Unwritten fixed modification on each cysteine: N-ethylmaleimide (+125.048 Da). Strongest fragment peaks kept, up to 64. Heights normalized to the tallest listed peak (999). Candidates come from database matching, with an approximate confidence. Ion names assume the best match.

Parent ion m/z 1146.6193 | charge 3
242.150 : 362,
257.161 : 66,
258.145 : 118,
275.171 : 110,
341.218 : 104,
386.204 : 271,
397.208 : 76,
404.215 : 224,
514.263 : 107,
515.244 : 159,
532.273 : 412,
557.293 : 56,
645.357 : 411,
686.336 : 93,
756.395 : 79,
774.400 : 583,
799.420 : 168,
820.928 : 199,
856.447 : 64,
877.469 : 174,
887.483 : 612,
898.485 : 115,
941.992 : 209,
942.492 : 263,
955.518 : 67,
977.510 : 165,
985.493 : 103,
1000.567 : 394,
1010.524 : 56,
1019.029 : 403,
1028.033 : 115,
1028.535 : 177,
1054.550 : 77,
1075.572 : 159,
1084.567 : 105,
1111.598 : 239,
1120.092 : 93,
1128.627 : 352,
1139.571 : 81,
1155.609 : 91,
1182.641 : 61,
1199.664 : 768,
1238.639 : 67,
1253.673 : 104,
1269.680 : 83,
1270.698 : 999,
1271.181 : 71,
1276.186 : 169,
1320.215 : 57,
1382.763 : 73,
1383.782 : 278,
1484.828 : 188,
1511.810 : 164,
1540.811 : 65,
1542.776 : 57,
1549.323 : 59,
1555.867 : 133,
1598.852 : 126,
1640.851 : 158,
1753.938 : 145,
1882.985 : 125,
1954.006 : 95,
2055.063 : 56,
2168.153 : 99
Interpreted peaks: y2 = 275.17, y3 = 404.22, y4 = 532.27, y5 = 645.36, y6 = 774.40, y7 = 887.48, y8 = 1000.57, y9 = 1128.63, y10 = 1199.66, y11 = 1270.70, y12 = 1383.78, y13 = 1484.83, y14 = 1555.87, y18++ = 1028.54, y23++ = 1320.22, y27++ = 1549.32, y28++ = 1598.85, b2 = 242.15, b3 = 341.22, b5 = 557.29, b6 = 686.34, b7 = 799.42, b8 = 898.49, b11 = 1269.68, b12 = 1382.76, b13 = 1511.81, b14 = 1640.85, b14++ = 820.93, b15 = 1753.94, b15++ = 877.47, b16 = 1882.99, b16++ = 941.99, b17 = 1954.01, b17++ = 977.51, b18 = 2055.06, b18++ = 1028.03, b19 = 2168.15, b19++ = 1084.57, b20++ = 1120.09, b21++ = 1155.61, b23++ = 1276.19, y2-H2O = 257.16, y2-NH3 = 258.15, y3-H2O = 386.20, y4-H2O = 514.26, y4-NH3 = 515.24, y9-NH3 = 1111.60, y10-NH3 = 1182.64, y11-NH3 = 1253.67, y17-NH3++ = 955.52, y27-NH3++ = 1540.81, b18-H2O++ = 1019.03, b19-H2O++ = 1075.57, b16++ isotope = 942.49
ID: LQVTDEIVSQRLEELEATIAAQLLELQEQK
Assignment confidence: firm, 99%
Lower-ranked matches: none found
Monoisotopic mass: 3436.8301 Da; Mass error: +1.7 ppm; Bonds covered: 24 of 29; Source protein: Protein lava lamp (lva, Q8MSS1); Species: Drosophila melanogaster; Measured neutral mass: 3436.836 Da

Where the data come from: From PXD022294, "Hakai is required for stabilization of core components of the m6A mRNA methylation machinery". Species: Drosophila melanogaster. Sample details: strain: S2R+; material: cells; genotype: control knockdown (lacZ dsRNA). Digestion was done with trypsin. Fragmentation: HCD; instrument: Q Exactive Plus.